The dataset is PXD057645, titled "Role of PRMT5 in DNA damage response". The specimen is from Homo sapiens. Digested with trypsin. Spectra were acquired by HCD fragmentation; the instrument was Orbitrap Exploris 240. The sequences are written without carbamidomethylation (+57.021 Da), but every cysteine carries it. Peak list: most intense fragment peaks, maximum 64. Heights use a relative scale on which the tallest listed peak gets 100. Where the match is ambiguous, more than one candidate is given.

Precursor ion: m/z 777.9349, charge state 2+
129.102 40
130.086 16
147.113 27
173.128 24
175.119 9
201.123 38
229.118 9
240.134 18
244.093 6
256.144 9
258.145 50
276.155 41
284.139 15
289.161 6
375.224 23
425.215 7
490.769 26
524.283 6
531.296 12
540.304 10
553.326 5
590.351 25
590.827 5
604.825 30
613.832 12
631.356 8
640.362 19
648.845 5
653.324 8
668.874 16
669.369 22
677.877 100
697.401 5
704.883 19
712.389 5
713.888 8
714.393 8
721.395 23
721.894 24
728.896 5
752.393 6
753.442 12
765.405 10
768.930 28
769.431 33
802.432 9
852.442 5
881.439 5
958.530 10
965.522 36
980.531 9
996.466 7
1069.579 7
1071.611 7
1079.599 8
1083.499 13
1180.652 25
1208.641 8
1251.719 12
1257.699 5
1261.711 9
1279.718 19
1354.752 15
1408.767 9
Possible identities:
* LSPWIRPDSKVEK	firm
Molecular formula: C71H115N19O20; Calculated monoisotopic mass: 1553.8566 Da; Matched intensity: 76%; Organism: Homo sapiens; Neutral mass: 1553.855 Da; Order not shown by the fragments: P7-D8, S9-K10
Peak assignments:
- y11(2+), 677.877
- y2-18, 258.145
- y2, 276.155
- y1-18, 129.102
- b2, 201.123
- b8, 965.522
- prec-18(2+) 13C, 769.431
- prec-18(2+), 768.930
- y1, 147.113
- y5, 590.351
- b10, 1180.652
- y12(2+) 13C, 721.894
- a2, 173.128
- y3, 375.224
- y12(2+), 721.395
- y11-17(2+), 669.369
- b12(2+), 704.883
- b11(2+), 640.362
- b11, 1279.718
- y1-17, 130.086
- y11-18(2+), 668.874
- internal PW, 284.139
- y11, 1354.752
- b6, 753.442
- a11, 1251.719
- internal PWIRPD, 765.405
- y8, 958.530
- b11-18, 1261.711
- b12, 1408.767
- internal VE, 229.118
- y7, 802.432
- internal PW-28, 256.144
- b11-18(2+), 631.356
- y9, 1071.611
- internal PWIR, 553.326
- y10, 1257.699
- b10(2+), 590.827
- y12-18(2+), 712.389